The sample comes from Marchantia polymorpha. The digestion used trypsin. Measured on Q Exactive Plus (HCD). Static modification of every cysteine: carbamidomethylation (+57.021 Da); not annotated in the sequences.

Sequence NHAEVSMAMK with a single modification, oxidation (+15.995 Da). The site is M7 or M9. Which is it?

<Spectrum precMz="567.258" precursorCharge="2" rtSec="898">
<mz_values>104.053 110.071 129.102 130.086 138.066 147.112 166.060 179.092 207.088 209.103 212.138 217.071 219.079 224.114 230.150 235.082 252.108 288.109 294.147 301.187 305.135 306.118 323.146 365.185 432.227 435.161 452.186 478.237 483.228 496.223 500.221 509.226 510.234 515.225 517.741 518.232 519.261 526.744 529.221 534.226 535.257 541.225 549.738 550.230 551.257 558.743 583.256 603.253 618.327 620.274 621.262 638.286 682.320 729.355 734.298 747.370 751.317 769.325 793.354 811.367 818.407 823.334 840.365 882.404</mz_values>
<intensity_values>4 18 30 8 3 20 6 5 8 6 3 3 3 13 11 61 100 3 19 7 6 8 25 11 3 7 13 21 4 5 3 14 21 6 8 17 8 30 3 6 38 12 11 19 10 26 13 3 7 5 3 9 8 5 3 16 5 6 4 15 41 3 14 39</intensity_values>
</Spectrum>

The observation of y2 at 294.147, y3 at 365.185 and b8 at 840.365 is consistent with M9 and inconsistent with M7. Site: M9. Peptide: NHAEVSMAM(+15.99)K.

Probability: 99%
Labelled peaks:
104.05	imm M
110.07	imm H
129.10	y1-H2O
130.09	y1-NH3
147.11	y1
209.10	int HA
219.08	int SM
224.11	a2
230.15	y2-CH4SO
235.08	b2-NH3
252.11	b2
294.15	y2
301.19	y3-CH4SO
305.14	b3-H2O
306.12	b3-NH3
323.15	b3
365.19	y3
432.23	y4-CH4SO
435.16	b4-NH3
452.19	b4
478.24	y9-CH4SO++
496.22	y4
510.23	y9++
519.26	y5-CH4SO
534.23	b5-NH3
535.26	p-CH4SO++
551.26	b5
558.74	p-NH3++
583.26	y5
618.33	y6-CH4SO
620.27	b6-H2O
621.26	b6-NH3
638.29	b6
682.32	y6
747.37	y7-CH4SO
751.32	b7-H2O
769.33	b7
793.35	y7-H2O
811.37	y7
818.41	y8-CH4SO
823.33	b8-NH3
840.37	b8
882.40	y8